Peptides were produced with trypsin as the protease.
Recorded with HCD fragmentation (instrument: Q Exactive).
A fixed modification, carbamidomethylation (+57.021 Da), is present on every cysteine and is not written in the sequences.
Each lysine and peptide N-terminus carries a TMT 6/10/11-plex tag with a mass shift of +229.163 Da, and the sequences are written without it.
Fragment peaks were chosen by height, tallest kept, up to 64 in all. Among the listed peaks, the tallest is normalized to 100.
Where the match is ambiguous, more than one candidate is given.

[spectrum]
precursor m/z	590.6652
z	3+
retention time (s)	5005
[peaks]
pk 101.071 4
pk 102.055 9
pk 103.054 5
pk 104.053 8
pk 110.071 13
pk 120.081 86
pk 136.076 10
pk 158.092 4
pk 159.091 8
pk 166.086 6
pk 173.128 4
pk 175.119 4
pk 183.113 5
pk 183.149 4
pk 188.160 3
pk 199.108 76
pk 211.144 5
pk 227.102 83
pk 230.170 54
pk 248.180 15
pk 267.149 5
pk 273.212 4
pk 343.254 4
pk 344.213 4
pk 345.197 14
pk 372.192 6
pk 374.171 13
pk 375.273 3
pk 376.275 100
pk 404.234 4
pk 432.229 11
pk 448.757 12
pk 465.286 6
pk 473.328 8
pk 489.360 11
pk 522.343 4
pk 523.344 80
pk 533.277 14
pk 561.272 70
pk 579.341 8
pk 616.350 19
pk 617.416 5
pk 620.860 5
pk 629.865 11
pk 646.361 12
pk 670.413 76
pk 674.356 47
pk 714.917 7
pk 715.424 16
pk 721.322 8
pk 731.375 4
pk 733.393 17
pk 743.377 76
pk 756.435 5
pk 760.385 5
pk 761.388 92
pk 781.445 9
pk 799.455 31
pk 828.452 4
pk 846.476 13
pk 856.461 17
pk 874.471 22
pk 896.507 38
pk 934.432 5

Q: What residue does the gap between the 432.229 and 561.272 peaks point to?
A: The gap amounts to 129.043; the matching residue is glutamate (E) at residue mass 129.043.

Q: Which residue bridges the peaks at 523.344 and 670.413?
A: Observed difference: 147.069. Matching residue: phenylalanine (F). Residue mass: 147.068.

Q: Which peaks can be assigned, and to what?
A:
immonium E: 102.06
immonium F: 120.08
int(LP-CO): 183.15
int(PE-CO): 199.11
int(LP): 211.14
int(PE): 227.10
tag ion: 230.17
b1: 345.20
int(PEF): 374.17
y1: 376.28
a2: 404.23
b2: 432.23
y5^2+: 448.76
y2: 523.34
a3: 533.28
b3: 561.27
a4: 646.36
y3: 670.41
b4: 674.36
a5: 733.39
b5-H2O: 743.38
b5: 761.39
y4-H2O: 781.45
y4: 799.46
a6: 846.48
b6-H2O: 856.46
b6: 874.47
y5: 896.51

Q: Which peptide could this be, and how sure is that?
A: DSELSLPEFFK (prob. 99%)

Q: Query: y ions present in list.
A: y1, y2, y3, y4 and y5.

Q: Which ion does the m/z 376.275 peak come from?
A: The ion y1 accounts for m/z 376.275: the last residue (K), charge 1+.

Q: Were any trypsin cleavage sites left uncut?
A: There are none.